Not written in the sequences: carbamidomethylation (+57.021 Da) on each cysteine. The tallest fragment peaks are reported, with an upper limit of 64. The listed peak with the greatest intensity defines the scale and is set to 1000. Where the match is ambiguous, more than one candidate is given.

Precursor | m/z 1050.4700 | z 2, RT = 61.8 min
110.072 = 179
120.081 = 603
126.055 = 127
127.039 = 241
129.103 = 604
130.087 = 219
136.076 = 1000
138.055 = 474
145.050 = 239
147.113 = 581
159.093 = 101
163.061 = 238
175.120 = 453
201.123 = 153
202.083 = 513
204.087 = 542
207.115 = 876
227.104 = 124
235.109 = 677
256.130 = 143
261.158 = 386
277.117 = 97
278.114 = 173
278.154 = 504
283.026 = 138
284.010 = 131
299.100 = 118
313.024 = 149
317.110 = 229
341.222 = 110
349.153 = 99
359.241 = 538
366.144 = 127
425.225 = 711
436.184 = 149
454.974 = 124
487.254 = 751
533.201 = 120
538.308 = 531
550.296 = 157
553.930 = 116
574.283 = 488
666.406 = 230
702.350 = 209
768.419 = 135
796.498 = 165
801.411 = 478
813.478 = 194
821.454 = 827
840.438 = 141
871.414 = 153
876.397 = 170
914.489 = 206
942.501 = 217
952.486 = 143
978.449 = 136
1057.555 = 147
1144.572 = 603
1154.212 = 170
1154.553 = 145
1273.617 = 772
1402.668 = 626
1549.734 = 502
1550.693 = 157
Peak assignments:
147.113  y1 +K
278.154  y2 +M
425.225  y3 +F
538.308  y4 +L
666.406  y5 +K
813.478  y6 +F
942.501  y7 +E
1057.555  y8 +D
1144.572  y9 +S
1273.617  y10 +E
1402.668  y11 +E
1549.734  y12 +F
876.397  y14++ +SD
235.109  b2 +AY
349.153  b3 +N
436.184  b4 +S
129.103  y1-H2O
130.087  y1-NH3
533.201  b5-H2O
207.115  a2
202.083  int. NS
277.117  int. FE
278.114  int. YN
299.100  int. NSD-H2O
317.110  int. NSD
120.081  imm F
136.076  imm Y
Proposed peptide: AYNSDFEESDEFKLFMK
ID confidence: 99%
Calculated monoisotopic mass: 2098.9194 Da
Neutral mass: 2098.925 Da
Order not fixed by the main ion series: A1-Y2

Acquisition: Sample origin: Homo sapiens. Protease: trypsin. Which fragmentation method? HCD.